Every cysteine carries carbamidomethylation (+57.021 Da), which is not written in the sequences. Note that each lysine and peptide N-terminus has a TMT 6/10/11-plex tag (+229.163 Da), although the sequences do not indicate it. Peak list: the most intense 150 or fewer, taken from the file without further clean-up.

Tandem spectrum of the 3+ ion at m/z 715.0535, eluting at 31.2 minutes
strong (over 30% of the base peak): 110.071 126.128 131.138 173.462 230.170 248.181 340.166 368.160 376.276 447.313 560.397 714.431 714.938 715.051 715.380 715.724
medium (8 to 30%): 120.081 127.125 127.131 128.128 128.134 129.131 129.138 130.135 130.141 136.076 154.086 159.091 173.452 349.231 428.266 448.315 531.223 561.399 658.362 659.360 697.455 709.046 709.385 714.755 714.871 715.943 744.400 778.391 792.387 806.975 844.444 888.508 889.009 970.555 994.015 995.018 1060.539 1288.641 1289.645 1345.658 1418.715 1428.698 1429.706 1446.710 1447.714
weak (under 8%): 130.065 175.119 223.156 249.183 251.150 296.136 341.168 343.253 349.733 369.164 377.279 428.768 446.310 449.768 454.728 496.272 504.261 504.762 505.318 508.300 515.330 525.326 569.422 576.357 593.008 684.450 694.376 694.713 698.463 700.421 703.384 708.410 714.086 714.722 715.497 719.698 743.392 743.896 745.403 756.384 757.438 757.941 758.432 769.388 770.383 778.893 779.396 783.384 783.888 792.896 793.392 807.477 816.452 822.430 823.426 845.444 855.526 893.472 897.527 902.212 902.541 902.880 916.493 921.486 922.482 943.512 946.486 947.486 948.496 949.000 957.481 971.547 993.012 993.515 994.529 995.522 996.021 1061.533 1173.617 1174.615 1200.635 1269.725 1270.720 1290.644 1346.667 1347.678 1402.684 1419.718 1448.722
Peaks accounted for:
ion	m/z
y1 +R	175.119
y4 +PRP	525.326
y8	897.527
y11 +SSE	1200.635
y13^2+ +WV	743.392
b4	658.362
b5 +W	844.444
b6 +V	943.512
y4-NH3	508.300
a5	816.452
prec-H2O^3+	709.046
prec^3+	715.051
imm. W	159.091
whole tag	230.170
reporter ion	126.128
reporter ion	127.125
reporter ion	127.131
reporter ion	128.128
reporter ion	128.134
reporter ion	129.131
reporter ion	129.138
reporter ion	130.135
reporter ion	130.141
reporter ion	131.138
b4 iso1	659.360
prec-H2O^3+ iso1	709.385
prec^3+ iso1	715.380
y13^2+ iso1	743.896
b5 iso1	845.444
Peptide candidates:
1. ALEDWVSSETSALPRPR, 0.90
Molecular formula: C91[13C]4H152N25[15N]O30; Theoretical neutral mass: 2142.1272 Da; Error: +5.3 ppm; Explained intensity: 28%; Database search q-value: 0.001; Protein match: DDB1- and CUL4-associated factor 8 (DCAF8, Q5TAQ9); Stretches of unproven order: A1-D4, S7-E9, T10-L13, P14-P16

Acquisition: The sample was sourced from Homo sapiens. Cleavage enzyme: trypsin. Mass spectrometer: Orbitrap Fusion. Fragmentation method: HCD.